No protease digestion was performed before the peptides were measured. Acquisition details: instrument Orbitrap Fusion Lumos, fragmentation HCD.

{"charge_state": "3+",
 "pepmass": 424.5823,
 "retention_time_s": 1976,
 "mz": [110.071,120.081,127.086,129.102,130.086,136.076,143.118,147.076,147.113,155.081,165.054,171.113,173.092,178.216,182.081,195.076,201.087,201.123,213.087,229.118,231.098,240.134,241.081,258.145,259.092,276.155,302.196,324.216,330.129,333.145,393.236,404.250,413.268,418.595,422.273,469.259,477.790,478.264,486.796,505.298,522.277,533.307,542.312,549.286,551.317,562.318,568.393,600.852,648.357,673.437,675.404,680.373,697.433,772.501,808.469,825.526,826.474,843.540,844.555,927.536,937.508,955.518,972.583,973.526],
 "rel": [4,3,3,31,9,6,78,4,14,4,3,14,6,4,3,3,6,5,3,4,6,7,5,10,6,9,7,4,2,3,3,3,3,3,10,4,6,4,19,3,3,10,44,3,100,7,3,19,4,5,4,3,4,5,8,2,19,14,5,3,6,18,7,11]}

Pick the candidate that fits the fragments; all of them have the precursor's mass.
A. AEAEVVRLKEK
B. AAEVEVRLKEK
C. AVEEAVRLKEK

Chosen: C (AVEEAVRLKEK). Matched b and y ions per candidate: 7 for A, 6 for B and 12 for C.

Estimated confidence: 99%
Assigned peaks: 129.102 [y1-H2O], 130.086 [y1-NH3], 143.118 [a2], 147.113 [y1], 171.113 [b2], 173.092 [int(EA-CO)], 201.087 [int(EA)], 201.123 [int(VE-CO)], 229.118 [int(VE)], 231.098 [int(EE-CO)], 241.081 [int(EE-H2O)], 258.145 [y2-H2O], 259.092 [int(EE)], 276.155 [y2], 330.129 [int(EEA)], 404.250 [y3], 413.268 [y7-H2O²⁺], 422.273 [y7²⁺], 477.790 [y8-H2O²⁺], 486.796 [y8²⁺], 542.312 [y9-H2O²⁺], 551.317 [y9²⁺], 600.852 [y10²⁺], 673.437 [y5], 772.501 [y6], 825.526 [y7-H2O], 843.540 [y7], 972.583 [y8]